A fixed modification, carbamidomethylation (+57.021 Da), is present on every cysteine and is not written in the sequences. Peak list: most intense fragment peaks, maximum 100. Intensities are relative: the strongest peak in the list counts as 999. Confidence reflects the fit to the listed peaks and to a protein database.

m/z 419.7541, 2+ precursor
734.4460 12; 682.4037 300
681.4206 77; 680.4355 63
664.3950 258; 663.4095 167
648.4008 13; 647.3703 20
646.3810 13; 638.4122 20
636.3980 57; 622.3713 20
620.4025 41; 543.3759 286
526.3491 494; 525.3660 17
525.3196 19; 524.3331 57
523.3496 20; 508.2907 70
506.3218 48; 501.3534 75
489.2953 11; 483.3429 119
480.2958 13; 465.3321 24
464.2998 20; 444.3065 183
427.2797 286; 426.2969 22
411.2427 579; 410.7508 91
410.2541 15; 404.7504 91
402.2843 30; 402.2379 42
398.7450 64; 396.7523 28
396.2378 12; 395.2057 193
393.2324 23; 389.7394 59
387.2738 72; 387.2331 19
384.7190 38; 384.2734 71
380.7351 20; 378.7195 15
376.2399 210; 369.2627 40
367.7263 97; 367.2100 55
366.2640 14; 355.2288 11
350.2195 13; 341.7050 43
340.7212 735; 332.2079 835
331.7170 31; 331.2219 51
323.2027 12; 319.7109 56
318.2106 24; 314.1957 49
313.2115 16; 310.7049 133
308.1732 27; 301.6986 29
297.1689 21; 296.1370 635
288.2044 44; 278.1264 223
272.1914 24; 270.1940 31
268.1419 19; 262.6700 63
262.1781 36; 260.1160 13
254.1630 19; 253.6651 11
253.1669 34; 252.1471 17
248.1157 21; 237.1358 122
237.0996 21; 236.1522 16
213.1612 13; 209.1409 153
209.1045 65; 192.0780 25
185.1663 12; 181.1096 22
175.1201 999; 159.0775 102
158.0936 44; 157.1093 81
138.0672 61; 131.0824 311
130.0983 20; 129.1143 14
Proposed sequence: SAHVLRR, probability 0.99
Modified residues: none
Chemical formula: C35H63N15O9
Mass error: +0.4 ppm
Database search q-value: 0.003
Precursor neutral mass: 837.494 Da
Peak labels:
R immonium	129.1143
a2	131.0824
y1-H2O	157.1093
y1-NH3	158.0936
b2	159.0775
y1	175.1201
internal AH-CO	181.1096
internal VL-CO	185.1663
internal AH	209.1045
internal HV-CO	209.1409
internal VL	213.1612
internal HV	237.1358
a3	268.1419
internal LR	270.1940
y4++	272.1914
b3-H2O	278.1264
b3	296.1370
internal AHV	308.1732
y2-H2O	313.2115
y2-NH3	314.1957
y2	331.2219
y5-NH3++	332.2079
y5++	340.7212
internal HVL	350.2195
a4	367.2100
y6-NH3++	367.7263
internal VLR	369.2627
y6++	376.2399
b4	395.2057
parent-H2O++	410.7508
parent-NH3++	411.2427
y3-H2O	426.2969
y3-NH3	427.2797
y3	444.3065
a5	480.2958
internal HVLR	506.3218
b5	508.2907
y4-H2O	525.3660
y4-NH3	526.3491
y4	543.3759
a6	636.3980
b6-H2O	646.3810
b6-NH3	647.3703
y5-NH3	663.4095
b6	664.3950
y5	680.4355
y6-NH3	734.4460

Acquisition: Digested with trypsin. Fragmentation by HCD; spectra measured on Orbitrap Exploris 480.